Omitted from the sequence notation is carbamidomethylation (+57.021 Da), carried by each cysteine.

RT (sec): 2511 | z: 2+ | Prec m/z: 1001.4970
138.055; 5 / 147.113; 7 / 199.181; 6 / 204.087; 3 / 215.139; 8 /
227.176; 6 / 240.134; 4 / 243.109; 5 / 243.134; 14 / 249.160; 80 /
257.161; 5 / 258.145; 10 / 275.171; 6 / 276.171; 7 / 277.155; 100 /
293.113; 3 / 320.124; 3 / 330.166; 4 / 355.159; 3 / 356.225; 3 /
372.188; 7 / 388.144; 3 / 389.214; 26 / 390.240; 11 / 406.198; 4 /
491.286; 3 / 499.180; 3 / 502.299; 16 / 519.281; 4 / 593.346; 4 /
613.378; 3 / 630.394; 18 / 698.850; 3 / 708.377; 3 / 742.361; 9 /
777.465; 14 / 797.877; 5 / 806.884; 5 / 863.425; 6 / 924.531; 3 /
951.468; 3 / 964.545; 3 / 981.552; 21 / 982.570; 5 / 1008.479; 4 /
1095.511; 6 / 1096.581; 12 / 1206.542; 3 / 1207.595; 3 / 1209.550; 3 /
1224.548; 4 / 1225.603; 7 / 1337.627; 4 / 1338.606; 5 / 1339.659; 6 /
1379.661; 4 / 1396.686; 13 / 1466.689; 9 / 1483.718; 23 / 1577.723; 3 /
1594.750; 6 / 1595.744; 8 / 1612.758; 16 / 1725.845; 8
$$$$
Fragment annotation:
277.16,b2
249.16,a2
389.21,y3
1483.72,y13
981.55,y8
630.39,y5
502.30,y4
1612.76,y14
243.13,internal IE
777.47,y6
1396.69,y12
1096.58,y9
390.24,b3
258.15,y2-NH3
742.36,y13 2+
1466.69,y13-NH3
215.14,internal IE-CO
1725.85,y15
1595.74,y14-H2O isotope
372.19,y3-NH3
276.17,internal FK
147.11,y1
275.17,y2
863.43,y15 2+
199.18,internal LI-CO
1339.66,y11
227.18,internal LI
1594.75,y14-H2O
243.11,internal NQ
257.16,y2-H2O
797.88,y14-H2O 2+
806.88,y14 2+
330.17,internal IES
519.28,b4
1379.66,y12-NH3
491.29,a4
388.14,internal ESGN
698.85,y12 2+
320.12,internal DGF
924.53,y7
Peptide: YLIESGNEDGFFKINQK (very strong)
Monoisotopic mass: 2000.9844 Da; Precursor mass error: -2.5 ppm; Species: Homo sapiens; Residues the ladder does not order: Y1-L2, N7-E8

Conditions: Species sampled: Homo sapiens. The peptides come from proteins digested with trypsin. Fragmentation was carried out by HCD.